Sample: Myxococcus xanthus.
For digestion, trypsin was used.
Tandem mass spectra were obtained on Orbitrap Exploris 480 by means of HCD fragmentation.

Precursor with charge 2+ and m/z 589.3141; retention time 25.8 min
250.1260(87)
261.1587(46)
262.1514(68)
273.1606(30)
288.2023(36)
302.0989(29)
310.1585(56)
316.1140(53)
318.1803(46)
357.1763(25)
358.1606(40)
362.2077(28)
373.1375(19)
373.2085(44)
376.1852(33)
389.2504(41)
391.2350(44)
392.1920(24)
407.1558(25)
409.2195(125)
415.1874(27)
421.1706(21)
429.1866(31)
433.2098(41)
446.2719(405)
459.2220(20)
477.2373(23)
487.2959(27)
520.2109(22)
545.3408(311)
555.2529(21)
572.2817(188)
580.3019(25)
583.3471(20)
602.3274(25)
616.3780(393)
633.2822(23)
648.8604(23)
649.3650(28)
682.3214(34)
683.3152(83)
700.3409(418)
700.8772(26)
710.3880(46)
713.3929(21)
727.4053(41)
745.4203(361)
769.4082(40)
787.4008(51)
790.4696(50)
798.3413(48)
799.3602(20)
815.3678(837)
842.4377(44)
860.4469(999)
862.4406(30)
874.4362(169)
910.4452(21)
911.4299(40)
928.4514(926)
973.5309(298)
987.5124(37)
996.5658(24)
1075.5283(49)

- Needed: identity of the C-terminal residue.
  That is arginine (R).

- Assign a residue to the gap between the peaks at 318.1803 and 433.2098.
  The difference is 115.0295, which corresponds to aspartate (D), residue mass 115.0269.

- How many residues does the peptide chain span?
  Its length is 11 residues.

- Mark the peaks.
  y2 at 288.20; y3 at 389.25; y4 at 446.27; y5 at 545.34; y6 at 616.38; y7 at 745.42; y8 at 860.45; y9 at 973.53; b3 at 318.18; b4 at 433.21; b6 at 633.28; y7-H2O at 727.41; y8-H2O at 842.44; int. FI at 261.16; int. DEA at 316.11; int. EAVG at 357.18; int. IDE at 358.16; int. FID at 376.19

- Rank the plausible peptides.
  GFIDEAVGTIR
Posterior probability: 0.99
Looks chimeric with: TFIDQYFSR/2 at m/z 588.79, with y2 at 262.15; b3 at 362.21; y3 at 409.22; b4 at 477.24; y4 at 572.28; y5 at 700.34; y6 at 815.37; y7 at 928.45